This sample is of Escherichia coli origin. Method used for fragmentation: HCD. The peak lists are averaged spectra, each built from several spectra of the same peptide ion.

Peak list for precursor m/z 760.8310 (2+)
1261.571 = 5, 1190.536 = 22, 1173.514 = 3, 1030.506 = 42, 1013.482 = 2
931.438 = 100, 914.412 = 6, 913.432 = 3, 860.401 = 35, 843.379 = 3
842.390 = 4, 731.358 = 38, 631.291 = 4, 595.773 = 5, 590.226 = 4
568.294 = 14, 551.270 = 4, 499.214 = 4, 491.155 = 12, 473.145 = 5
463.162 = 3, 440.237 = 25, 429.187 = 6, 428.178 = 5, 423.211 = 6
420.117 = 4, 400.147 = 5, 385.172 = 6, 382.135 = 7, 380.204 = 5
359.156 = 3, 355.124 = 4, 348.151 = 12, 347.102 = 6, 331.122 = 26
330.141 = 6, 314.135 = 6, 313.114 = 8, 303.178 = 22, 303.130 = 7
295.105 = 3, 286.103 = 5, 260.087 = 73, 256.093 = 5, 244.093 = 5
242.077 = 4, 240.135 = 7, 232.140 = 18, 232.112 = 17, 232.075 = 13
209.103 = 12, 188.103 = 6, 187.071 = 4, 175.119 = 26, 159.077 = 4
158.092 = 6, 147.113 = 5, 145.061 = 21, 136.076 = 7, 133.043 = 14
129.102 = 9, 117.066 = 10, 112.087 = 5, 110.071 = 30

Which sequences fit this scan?
SGDAC[+57.0215]VAEYQHAGR 99%

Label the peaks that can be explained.
110.071 = H immonium | 112.087 = R-NH3 immonium | 117.066 = a2+ | 133.043 = C(cam) immonium | 136.076 = Y immonium | 145.061 = b2+ | 158.092 = y1-NH3+ | 159.077 = internal DA-CO | 175.119 = y1+ | 187.071 = internal DA | 209.103 = internal HA | 232.075 = internal AC[+57.0215] | 232.140 = y2+ | 242.077 = b3-H2O+ | 244.093 = internal GDA | 260.087 = b3+ | 303.130 = a4+ | 303.178 = y3+ | 313.114 = b4-H2O+ | 331.122 = b4+ | 347.102 = internal DAC[+57.0215] | 423.211 = y4-NH3+ | 429.187 = internal YQH | 440.237 = y4+ | 463.162 = a5+ | 473.145 = b5-H2O+ | 491.155 = b5+ | 551.270 = y5-NH3+ | 568.294 = y5+ | 590.226 = b6+ | 595.773 = y10++ | 631.291 = y11++ | 731.358 = y6+ | 842.390 = y7-H2O+ | 843.379 = y7-NH3+ | 860.401 = y7+ | 913.432 = y8-H2O+ | 914.412 = y8-NH3+ | 931.438 = y8+ | 1013.482 = y9-NH3+ | 1030.506 = y9+ | 1173.514 = y10-NH3+ | 1190.536 = y10+ | 1261.571 = y11+

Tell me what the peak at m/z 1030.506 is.
You are looking at y9+ at m/z 1030.506, which corresponds to the last 9 residues (VAEYQHAGR), charge 1+.

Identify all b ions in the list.
b2, b3, b4, b5 and b6.